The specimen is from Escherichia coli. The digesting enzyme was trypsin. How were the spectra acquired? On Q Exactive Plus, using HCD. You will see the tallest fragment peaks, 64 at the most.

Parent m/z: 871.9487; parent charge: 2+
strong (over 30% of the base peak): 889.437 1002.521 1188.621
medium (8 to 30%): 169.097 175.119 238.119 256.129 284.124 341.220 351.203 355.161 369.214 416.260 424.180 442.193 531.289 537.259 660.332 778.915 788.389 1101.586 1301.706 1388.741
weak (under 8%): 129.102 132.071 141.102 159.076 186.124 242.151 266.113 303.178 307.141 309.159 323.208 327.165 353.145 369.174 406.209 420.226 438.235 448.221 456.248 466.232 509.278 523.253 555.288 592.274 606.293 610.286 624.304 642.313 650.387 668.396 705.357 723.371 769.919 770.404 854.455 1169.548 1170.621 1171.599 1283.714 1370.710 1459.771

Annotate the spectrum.
175.119 -> y(1) +R; 303.178 -> y(2) +Q; 416.260 -> y(3) +L; 531.289 -> y(4) +D; 660.332 -> y(5) +E; 788.389 -> y(6) +Q; 889.437 -> y(7) +T; 1002.521 -> y(8) +I; 1101.586 -> y(9) +V; 1188.621 -> y(10) +S; 1301.706 -> y(11) +I; 1388.741 -> y(12) +S; 1459.771 -> y(13) +A; 778.915 -> y(14)^2 +P; 284.124 -> b(3) +DAP; 355.161 -> b(4) +A; 442.193 -> b(5) +S; 642.313 -> b(7) +IS; 854.455 -> b(9) +VI; 1170.621 -> y(10)-H2O; 1171.599 -> y(10)-NH3; 769.919 -> y(14)-H2O^2; 770.404 -> y(14)-NH3^2; 266.113 -> b(3)-H2O; 424.180 -> b(5)-H2O; 537.259 -> b(6)-H2O; 624.304 -> b(7)-H2O; 723.371 -> b(8)-H2O; 159.076 -> a(2); 256.129 -> a(3); 327.165 -> a(4); 141.102 -> int(AP-CO); 169.097 -> int(AP); 242.151 -> int(LQ); 369.214 -> int(PASI); 456.248 -> int(PASIS)

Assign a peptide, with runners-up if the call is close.
DAPASISVITQEDLQR (prob. 0.99)